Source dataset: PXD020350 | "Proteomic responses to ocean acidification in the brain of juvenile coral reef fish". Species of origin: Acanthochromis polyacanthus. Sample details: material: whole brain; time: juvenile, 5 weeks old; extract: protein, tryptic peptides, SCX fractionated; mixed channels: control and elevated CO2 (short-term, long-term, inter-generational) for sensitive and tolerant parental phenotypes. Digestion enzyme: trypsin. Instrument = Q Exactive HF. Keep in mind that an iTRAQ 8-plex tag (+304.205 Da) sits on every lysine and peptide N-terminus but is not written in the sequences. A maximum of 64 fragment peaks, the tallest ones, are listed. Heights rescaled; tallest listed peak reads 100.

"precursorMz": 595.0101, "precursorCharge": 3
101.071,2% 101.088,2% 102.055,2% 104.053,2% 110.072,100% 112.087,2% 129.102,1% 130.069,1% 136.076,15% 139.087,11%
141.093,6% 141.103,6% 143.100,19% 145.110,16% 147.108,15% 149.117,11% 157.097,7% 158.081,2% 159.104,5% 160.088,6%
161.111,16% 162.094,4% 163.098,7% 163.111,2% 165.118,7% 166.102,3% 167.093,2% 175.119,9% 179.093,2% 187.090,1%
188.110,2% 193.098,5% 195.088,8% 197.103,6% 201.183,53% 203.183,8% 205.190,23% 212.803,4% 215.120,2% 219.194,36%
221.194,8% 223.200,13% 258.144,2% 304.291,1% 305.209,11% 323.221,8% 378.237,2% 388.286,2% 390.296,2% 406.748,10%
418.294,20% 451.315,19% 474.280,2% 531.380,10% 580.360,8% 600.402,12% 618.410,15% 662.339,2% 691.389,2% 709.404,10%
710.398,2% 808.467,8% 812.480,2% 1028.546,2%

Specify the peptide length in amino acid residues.
It has 10 residues.

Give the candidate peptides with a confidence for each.
#1 LLSHGYVEEK 99%

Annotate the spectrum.
102.055: imm(E) | 110.072: imm(H) | 136.076: imm(Y) | 305.209: cleaved tag | 378.237: b4^2 | 390.296: a1 | 406.748: b5^2 | 418.294: b1 | 451.315: y1 | 531.380: b2 | 580.360: y2 | 600.402: b3-H2O | 618.410: b3 | 691.389: y3-H2O | 709.404: y3 | 808.467: y4 | 1028.546: y6

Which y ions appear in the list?
y1, y2, y3, y4 and y6.